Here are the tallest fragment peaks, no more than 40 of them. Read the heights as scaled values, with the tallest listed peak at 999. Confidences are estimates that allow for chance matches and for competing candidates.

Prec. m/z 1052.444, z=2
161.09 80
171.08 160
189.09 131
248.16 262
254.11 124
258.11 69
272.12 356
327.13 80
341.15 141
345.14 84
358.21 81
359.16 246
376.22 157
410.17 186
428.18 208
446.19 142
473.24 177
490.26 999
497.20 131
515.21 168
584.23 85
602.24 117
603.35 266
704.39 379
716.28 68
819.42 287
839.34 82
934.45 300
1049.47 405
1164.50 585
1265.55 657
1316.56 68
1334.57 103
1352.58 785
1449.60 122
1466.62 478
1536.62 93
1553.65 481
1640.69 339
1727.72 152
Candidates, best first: {"STTSSSSNSTDDDDTINQTK": "almost certain, 99%"}
Modifications: none | Formula: C79H130N24O43 | Calculated mass: 2102.8724 Da | Explained intensity: 84% | Bond coverage: 16 of 19 | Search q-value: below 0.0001 | Organism: Pisum sativum | Measured neutral mass: 2102.873 Da
Assigned peaks:
a2: 161.09
b2-H2O: 171.08
b2: 189.09
y2: 248.16
b3-H2O: 272.12
y3-H2O: 358.21
b4-H2O: 359.16
y3: 376.22
b5-H2O: 446.19
y4-NH3: 473.24
y4: 490.26
y5: 603.35
y6: 704.39
y7: 819.42
b9: 839.34
y8: 934.45
y9: 1049.47
y10: 1164.50
y11: 1265.55
y12-H2O: 1334.57
y12: 1352.58
y13-NH3: 1449.60
y13: 1466.62
y14-NH3: 1536.62
y14: 1553.65
y15: 1640.69
y16: 1727.72

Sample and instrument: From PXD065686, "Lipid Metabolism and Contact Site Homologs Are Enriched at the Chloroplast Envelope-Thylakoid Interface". Organism: Lathyrus oleraceus. The sample: material: chloroplast membrane fraction; extract: sucrose gradient membrane fraction, in-gel tryptic digest. enzyme=trypsin. For these measurements the instrument was Orbitrap Eclipse.